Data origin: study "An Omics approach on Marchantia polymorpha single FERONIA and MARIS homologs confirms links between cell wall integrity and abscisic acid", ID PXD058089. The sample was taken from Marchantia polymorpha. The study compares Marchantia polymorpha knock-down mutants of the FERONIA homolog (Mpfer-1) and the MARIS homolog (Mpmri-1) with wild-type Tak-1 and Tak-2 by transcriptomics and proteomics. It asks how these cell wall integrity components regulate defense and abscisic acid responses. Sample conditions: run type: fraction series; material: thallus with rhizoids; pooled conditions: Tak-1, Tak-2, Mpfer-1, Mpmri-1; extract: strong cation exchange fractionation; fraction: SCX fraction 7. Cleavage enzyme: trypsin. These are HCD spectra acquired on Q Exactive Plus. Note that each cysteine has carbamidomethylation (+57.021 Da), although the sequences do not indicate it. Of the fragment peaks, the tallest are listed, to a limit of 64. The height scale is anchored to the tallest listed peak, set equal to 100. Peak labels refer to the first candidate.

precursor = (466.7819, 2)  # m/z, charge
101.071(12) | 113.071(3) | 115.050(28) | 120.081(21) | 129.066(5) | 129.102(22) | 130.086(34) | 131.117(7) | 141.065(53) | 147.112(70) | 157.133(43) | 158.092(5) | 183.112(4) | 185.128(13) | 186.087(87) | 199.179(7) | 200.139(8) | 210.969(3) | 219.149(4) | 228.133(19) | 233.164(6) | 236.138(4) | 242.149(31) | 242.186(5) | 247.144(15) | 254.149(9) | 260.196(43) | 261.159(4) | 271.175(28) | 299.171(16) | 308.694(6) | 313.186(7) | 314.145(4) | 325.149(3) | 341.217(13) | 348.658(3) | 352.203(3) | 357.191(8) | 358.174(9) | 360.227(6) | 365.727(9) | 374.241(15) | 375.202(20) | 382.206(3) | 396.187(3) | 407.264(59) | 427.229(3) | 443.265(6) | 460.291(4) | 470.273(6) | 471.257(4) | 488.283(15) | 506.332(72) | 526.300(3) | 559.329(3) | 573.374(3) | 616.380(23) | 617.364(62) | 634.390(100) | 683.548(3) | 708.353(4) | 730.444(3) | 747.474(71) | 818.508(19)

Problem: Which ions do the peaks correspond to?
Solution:
147.11 → y1 +K
260.20 → y2 +L
407.26 → y3 +F
506.33 → y4 +V
634.39 → y5 +Q
747.47 → y6 +L
374.24 → y6^2+
818.51 → y7 +A
115.05 → b2 +GG
186.09 → b3 +A
299.17 → b4 +L
427.23 → b5 +Q
526.30 → b6 +V
129.10 → y1-18
130.09 → y1-17
242.19 → y2-18
617.36 → y5-17
730.44 → y6-17
365.73 → y6-17^2+
158.09 → a3
271.18 → a4
129.07 → GA internal
157.13 → AL-28 internal
185.13 → AL internal
200.14 → QV-28 internal
219.15 → VF-28 internal
228.13 → QV internal
233.16 → FL-28 internal
242.15 → LQ internal
247.14 → VF internal
261.16 → FL internal
313.19 → ALQ internal
341.22 → LQV internal
360.23 → VFL internal
375.20 → QVF internal
488.28 → LQVF internal
101.07 → imm. Q
120.08 → imm. F

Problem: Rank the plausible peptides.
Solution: GGALQVFLK
P(correct): 99%
Also possible: nothing close

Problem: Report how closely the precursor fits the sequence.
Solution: Calculation gives m/z 466.7818, hence an error of +0.2 ppm.

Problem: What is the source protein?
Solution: indole-3-pyruvate monooxygenase (Mp_6g01420, A0AAF6BME2), residues 93 to 101.

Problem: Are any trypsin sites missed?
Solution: The peptide contains none.